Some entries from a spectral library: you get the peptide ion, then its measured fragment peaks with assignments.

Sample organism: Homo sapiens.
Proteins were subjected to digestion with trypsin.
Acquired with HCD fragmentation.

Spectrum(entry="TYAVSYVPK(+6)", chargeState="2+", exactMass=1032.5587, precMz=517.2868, MZ=np.array([135.122,136.076,136.106,143.118,153.133,159.113,171.113,173.128,186.123,192.102,193.097,199.180,207.113,219.114,223.108,232.175,235.107,237.123,240.135,247.109,249.182,250.186,251.103,258.145,265.118,316.198,332.161,336.156,349.254,350.171,375.202,393.213,399.021,403.197,421.207,449.240,492.282,499.229,502.268,512.317,520.276,581.334,599.350,698.418,768.443,769.455,932.516]), rel_int=np.array([3,15,1,2,4,1,2,1,1,4,3,2,2,1,1,3,3,100,1,1,2,41,3,4,22,1,3,10,5,5,2,3,1,10,11,1,4,1,2,2,5,1,9,10,1,31,3]), ion=["y1-H2O","imm. Y","y1-NH3","int AV-CO","y1","","int AV","","","","","","int YA-CO","","int SY-CO","y2-H2O","int YA","a2","int AVS-H2O","b2-H2O","","y2","int SY","int AVS","b2","","int VSY-H2O","b3","y3","int VSY","","","","","int YAVS","int VSYV","","","","y4","","y5-H2O","y5","y6","","y7","y8"])
Confidence: almost certain

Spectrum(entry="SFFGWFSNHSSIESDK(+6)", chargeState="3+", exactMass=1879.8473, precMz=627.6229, MZ=np.array([120.081,129.102,130.065,132.081,135.122,136.076,136.107,144.080,147.113,153.133,156.076,157.133,159.092,162.091,173.128,183.149,185.128,185.165,186.123,187.144,199.180,200.139,205.097,207.113,207.127,212.103,213.159,214.155,215.139,216.113,227.174,230.112,233.165,235.108,242.149,244.108,244.166,261.159,267.150,268.159,274.120,298.212,306.160,316.151,326.243,343.198,355.193,382.177,391.176,397.281,411.297,421.188,442.267,454.724,462.270,466.224,475.887,480.281,484.236,511.747,555.261,597.319,610.323,618.315,619.799,620.290,684.356,699.444,713.325,721.834,732.832,741.341,750.347,771.382,778.457,806.432,812.524,813.541,814.886,815.375,823.880,826.514,876.396,890.436,908.440,909.456,911.585,912.615,993.538,1022.492,1023.509,1024.700,1041.560,1092.516,1109.517,1140.677,1145.537,1256.589,1257.575,1292.612]), rel_int=np.array([41,2,2,2,6,5,4,2,2,8,1,2,25,4,2,2,4,2,2,2,2,2,3,100,1,4,2,2,2,4,2,3,6,25,3,8,2,3,3,5,2,4,2,2,2,6,9,2,8,1,2,1,4,2,2,2,2,2,5,2,7,2,2,2,3,3,3,3,3,10,2,4,27,10,2,2,5,2,2,4,27,5,2,2,5,2,4,2,6,4,2,2,1,2,11,1,2,7,4,2]), ion=["imm. F","","","","y1-H2O","","y1-NH3","","","y1","","","imm. W","","","","","","","","","","int FG","a2","","","","","","int GW-CO","","","","b2","","int GW","","","","y2","","","","","","","y3","b3","int FGW","","","b4-H2O","","y8^2+","","y4-H2O","","","y4","y9^2+","y10^2+","y5","","","","","y6","","y12-NH3^2+","y12^2+","","y13-H2O^2+","y13^2+","y7","","","","","","y14-NH3^2+","y14^2+","","","y8-H2O","y8","y8 isotope","","","","y9","y9 isotope","","","","y10","","","y11","y11 isotope",""])
Confidence: almost certain